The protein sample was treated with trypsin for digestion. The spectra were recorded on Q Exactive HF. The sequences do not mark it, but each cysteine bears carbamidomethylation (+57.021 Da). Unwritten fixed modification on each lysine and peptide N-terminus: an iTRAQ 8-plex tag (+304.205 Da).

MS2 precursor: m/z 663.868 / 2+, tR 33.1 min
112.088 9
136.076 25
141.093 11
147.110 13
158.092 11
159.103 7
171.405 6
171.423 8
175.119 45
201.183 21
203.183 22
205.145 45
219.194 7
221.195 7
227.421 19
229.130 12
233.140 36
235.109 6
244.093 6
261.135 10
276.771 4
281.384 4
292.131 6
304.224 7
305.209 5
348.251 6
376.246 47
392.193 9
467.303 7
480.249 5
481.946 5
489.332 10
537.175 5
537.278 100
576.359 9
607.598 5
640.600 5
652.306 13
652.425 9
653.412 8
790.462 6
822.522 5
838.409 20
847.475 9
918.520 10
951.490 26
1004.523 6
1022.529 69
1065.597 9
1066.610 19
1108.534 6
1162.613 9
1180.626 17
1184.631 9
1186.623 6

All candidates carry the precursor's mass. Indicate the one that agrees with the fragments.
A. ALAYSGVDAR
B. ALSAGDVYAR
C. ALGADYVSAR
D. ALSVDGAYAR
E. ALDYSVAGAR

Candidate D. Looking at matched b and y ions, we get 5 for A, 7 for B, 5 for C, 12 for D and 5 for E.

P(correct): 0.99
Ions assigned:
- imm(R-17), 112.088
- imm(Y), 136.076
- y1-17, 158.092
- y1, 175.119
- y2-17, 229.130
- int(AY), 235.109
- int(DGA), 244.093
- int(GAY), 292.131
- a1, 348.251
- b1, 376.246
- y3-17, 392.193
- y4, 480.249
- b2, 489.332
- y5, 537.278
- b3, 576.359
- y6, 652.306
- b5, 790.462
- y8, 838.409
- b6, 847.475
- b7, 918.520
- y9, 951.490